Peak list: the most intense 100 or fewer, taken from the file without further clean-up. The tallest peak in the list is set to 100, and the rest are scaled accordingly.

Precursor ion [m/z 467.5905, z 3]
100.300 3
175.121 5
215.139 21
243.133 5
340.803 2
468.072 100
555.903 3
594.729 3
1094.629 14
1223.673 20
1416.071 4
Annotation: y1+ 175.121 | a2+ 215.139 | b2+ 243.133 | y9-CH4SO+ 1094.629 | y10-CH4SO+ 1223.673
Ranking:
1. LEELM(ox)RPIVER - 60%
Observed mass: 1399.750 Da

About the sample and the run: The sample originates from Nitrososphaera viennensis EN76. Conditions of this sample: strain: EN76; material: cells; treatment: copper limitation (TETA chelator); time: 13 days; extract: TRIzol protein extract. Proteins were subjected to digestion with trypsin. The spectra were recorded on Q Exactive Plus. Processing: isotope clusters collapsed and converted to charge 1; other peaks left as measured.